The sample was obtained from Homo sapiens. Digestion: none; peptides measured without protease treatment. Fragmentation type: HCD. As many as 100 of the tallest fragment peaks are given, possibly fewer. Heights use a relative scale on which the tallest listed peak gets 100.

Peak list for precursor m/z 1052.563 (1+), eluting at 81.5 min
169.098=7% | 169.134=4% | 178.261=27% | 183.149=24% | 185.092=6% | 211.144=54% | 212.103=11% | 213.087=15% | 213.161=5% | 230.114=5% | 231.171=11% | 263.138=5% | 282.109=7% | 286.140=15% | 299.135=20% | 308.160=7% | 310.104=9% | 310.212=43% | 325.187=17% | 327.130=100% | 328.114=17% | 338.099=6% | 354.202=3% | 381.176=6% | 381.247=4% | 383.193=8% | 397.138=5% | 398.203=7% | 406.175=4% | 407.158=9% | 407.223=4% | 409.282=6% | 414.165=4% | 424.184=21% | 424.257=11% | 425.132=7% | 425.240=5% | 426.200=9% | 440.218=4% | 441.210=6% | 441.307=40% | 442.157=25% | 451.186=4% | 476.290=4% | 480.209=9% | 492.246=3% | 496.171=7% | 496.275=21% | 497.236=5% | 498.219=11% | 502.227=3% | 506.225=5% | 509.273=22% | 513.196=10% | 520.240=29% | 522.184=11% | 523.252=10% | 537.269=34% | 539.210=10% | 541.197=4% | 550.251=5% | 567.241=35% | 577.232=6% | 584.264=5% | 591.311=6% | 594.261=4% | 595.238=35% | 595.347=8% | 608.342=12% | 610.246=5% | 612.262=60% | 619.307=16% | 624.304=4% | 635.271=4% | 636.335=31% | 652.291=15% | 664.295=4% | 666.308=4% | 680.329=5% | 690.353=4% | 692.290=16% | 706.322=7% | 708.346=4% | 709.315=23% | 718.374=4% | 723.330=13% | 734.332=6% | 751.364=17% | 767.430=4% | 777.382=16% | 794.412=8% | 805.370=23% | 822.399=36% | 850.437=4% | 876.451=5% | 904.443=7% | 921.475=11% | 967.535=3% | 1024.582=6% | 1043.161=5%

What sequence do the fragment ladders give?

The 1+ precursor at m/z 1052.563 corresponds to a neutral mass of 1051.556 Da.

The y series goes from the C-terminus, and its starting value is water plus a proton (19.018):
y2 231.171: +212.153 = maybe L/I + V; order not shown
y4 441.307: +210.136 = maybe L/I + P; order not shown
y ion 767.430: +326.123 = a mass that would fit Y + Y
Taking the last y ion from MH+ leaves 285.13 = maybe E + R, or V + W; order not shown

b series | from N-terminus | start H+ (1.007):
b ion 286.140: +285.133 = maybe E + R, or V + W; order not shown
b ion 383.193: +97.053 = P
b ion 498.219: +115.026 = D
b ion 612.262: +114.043 = N
b ion 709.315: +97.053 = P
b ion 822.399: +113.084 = L/I
b ion 921.475: +99.076 = V
Subtract the last b ion from the whole peptide (MH+, less water): 113.08 = L/I

Reading, N- to C-terminus: [285.133]PDNPLVL (unresolved stretches are given as masses). L = Leu or Ile.

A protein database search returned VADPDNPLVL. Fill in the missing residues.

The gap of 285.133 is VAD, calculated 285.132.
The peptide's calculated mass is 1051.555 Da.

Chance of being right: 0.99
Identified fragments:
- int PDN, 327.13
- b6, 612.26
- int PLV, 310.21
- y4, 441.31
- b8, 822.40
- b6-NH3, 595.24
- int PDNPL, 537.27
- int PDNPLV, 636.34
- int DPDN, 442.16
- b7, 709.32
- b8-NH3, 805.37
- int PDNP, 424.18
- int DPD, 328.11
- int NPL, 325.19
- b7-NH3, 692.29
- b3, 286.14
- y2, 231.17
- b5, 498.22
- b9, 921.48
- int NPLV, 424.26
- b5-H2O, 480.21
- b4, 383.19
- b9-NH3, 904.44
- a6, 584.26
- y2-H2O, 213.16
- y7, 767.43